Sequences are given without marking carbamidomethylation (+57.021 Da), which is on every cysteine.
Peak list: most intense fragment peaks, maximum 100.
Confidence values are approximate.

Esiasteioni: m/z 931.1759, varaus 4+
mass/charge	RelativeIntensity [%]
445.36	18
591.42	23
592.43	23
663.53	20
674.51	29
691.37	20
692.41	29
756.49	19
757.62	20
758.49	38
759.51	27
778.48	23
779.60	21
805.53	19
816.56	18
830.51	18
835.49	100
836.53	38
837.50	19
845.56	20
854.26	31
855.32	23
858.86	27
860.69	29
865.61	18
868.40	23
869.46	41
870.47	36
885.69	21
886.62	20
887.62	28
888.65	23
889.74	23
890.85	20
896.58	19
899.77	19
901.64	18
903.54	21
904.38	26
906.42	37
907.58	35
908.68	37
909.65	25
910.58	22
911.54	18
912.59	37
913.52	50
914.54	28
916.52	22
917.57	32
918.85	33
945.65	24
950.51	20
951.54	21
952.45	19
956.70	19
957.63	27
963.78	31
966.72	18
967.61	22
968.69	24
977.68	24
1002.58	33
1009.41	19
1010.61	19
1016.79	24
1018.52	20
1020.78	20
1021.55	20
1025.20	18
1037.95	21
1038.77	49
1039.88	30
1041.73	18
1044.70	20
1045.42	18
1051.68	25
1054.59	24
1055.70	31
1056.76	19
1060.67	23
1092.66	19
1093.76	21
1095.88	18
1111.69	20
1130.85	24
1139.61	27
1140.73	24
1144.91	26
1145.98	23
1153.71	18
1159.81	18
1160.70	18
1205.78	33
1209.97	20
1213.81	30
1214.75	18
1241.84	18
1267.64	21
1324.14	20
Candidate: YDANNIYLATTYSETLNMTTFGEDSAGDAFIANK (prob. 65%); alternatively YDANNIYLATTYSETLNM[Oxidation]TTFGEDAAGDAFIANK (prob. 20%)
Peak assignments under the best match:
y4: 445.36
y5: 592.43
y6: 663.53
y7: 778.48
y8: 835.49
y9: 906.42
y23 2+: 1241.84
b6: 691.37
b7: 854.26
b10: 1139.61
b21-H2O 2+: 1205.78
y8 isotope: 836.53
b10 isotope: 1140.73

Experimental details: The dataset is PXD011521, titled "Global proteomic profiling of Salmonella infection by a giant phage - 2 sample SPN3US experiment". The digestion used trypsin. Acquired on LTQ Orbitrap Velos. MS2 resolution: low (0.5 m/z tolerance).